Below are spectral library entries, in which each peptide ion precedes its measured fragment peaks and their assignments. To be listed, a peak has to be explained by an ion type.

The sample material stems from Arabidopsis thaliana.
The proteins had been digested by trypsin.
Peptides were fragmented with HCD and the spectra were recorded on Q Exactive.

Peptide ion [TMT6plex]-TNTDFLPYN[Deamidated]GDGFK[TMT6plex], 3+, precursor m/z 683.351
120.081 = 286 (immonium F)
136.075 = 223 (immonium Y)
173.056 = 24 (int N[Deamidated]G)
230.170 = 184 (intact tag)
233.128 = 310 (int PY-CO)
261.123 = 97 (int PY)
279.097 = 19 (int YN[Deamidated])
288.082 = 21 (int N[Deamidated]GD)
331.218 = 30 (b1)
358.214 = 22 (int FLP)
376.152 = 37 (int PYN[Deamidated])
376.275 = 321 (y1)
434.226 = 23 (y6++)
445.259 = 36 (b2)
451.147 = 29 (int YN[Deamidated]GD)
515.758 = 51 (y7++)
518.312 = 20 (a3)
523.345 = 99 (y2)
546.303 = 58 (b3)
548.202 = 27 (int PYN[Deamidated]GD)
555.278 = 30 (y8-H2O++)
564.278 = 139 (y8++)
580.366 = 457 (y3)
643.324 = 19 (b4-H2O)
661.335 = 999 (b4)
695.393 = 124 (y4)
752.415 = 269 (y5)
780.411 = 151 (a5)
808.404 = 840 (b5)
849.428 = 52 (y6-H2O)
867.439 = 547 (y6)
893.492 = 159 (a6)
921.487 = 492 (b6)
1012.494 = 24 (y7-H2O)
1013.494 = 25 (y7-H2O isotope)
1018.544 = 28 (b7)
1030.504 = 159 (y7)
1109.548 = 36 (y8-H2O)
1127.562 = 181 (y8)
Certainty: firm

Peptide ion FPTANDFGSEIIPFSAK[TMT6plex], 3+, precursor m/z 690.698
102.054 = 36 (immonium E)
120.081 = 128 (immonium F)
211.142 = 37 (int IP)
217.133 = 325 (a2)
230.169 = 211 (intact tag)
245.128 = 153 (b2)
332.159 = 56 (int PFS)
376.275 = 319 (y1)
380.731 = 48 (y5-H2O++)
384.188 = 42 (int PTAN)
389.736 = 141 (y5++)
399.203 = 23 (b4-H2O)
447.311 = 247 (y2)
499.211 = 61 (int PTAND)
531.257 = 32 (b5)
534.345 = 690 (y3)
629.263 = 51 (b6-NH3)
646.279 = 127 (b6)
663.403 = 27 (y4-H2O)
681.416 = 332 (y4)
778.466 = 999 (y5)
850.369 = 41 (b8)
891.548 = 33 (y6)
919.383 = 135 (b9-H2O)
1048.437 = 117 (b10-H2O)
1066.446 = 266 (b10)
1161.513 = 28 (b11-H2O)
1179.520 = 90 (b11)
Certainty: firm